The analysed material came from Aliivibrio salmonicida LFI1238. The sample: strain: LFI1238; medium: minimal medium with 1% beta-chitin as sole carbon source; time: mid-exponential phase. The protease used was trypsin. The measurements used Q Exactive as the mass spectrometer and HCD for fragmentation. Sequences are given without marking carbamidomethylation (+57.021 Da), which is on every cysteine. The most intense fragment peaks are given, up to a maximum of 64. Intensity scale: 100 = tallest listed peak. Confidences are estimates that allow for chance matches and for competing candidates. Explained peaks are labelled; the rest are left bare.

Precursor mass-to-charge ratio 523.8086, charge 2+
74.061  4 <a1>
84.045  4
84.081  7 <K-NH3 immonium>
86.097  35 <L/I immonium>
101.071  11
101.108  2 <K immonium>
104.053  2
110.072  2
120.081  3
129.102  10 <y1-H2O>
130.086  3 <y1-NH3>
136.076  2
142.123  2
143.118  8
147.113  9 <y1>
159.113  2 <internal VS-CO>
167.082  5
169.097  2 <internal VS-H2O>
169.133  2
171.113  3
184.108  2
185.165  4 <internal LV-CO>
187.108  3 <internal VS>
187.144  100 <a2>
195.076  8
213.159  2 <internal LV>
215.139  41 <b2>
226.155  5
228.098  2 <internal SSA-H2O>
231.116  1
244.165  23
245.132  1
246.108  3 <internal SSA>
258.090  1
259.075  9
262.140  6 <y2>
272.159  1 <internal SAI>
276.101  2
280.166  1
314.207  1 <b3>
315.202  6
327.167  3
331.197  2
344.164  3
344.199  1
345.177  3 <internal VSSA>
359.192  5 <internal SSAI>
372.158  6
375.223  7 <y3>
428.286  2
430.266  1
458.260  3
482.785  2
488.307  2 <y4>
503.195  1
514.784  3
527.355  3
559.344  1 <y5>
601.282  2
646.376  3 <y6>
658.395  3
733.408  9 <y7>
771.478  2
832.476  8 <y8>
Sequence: TLVSSAIIDK
Estimated confidence: very high, 99%
Monoisotopic mass: 1045.6019 Da
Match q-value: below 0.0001
Order taken from the database: T1-L2